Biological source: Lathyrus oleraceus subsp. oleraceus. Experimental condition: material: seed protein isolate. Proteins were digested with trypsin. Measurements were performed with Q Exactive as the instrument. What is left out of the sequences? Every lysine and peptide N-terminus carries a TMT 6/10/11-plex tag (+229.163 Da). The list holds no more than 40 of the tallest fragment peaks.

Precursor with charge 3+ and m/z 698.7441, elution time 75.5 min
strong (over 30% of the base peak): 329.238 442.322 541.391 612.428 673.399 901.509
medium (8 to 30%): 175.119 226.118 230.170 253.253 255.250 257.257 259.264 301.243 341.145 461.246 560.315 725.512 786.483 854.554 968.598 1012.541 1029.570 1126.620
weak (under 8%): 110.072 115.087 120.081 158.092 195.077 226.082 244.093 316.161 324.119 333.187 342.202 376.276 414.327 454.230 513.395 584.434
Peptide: VIVAIENPQDIIVQSAR
Confidence: 0.99
Error: +2.7 ppm; Intensity explained: 87%; Backbone bonds with an ion: 15 of 16; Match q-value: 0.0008; Neutral mass: 2093.210 Da; Order not shown by the fragments: S15-A16
Fragment matches:
175.119  y1
333.187  y3
461.246  y4
560.315  y5
673.399  y6
786.483  y7
901.509  y8
1029.570  y9
1126.620  y10
329.238  b1
442.322  b2
541.391  b3
612.428  b4
725.512  b5
854.554  b6
968.598  b7
158.092  y1-NH3
316.161  y3-NH3
1012.541  y9-NH3
301.243  a1
414.327  a2
513.395  a3
584.434  a4
226.082  EN-H2O internal
226.118  PQ internal
244.093  EN internal
341.145  ENP internal
342.202  DII internal
454.230  IENP internal
230.170  tag ion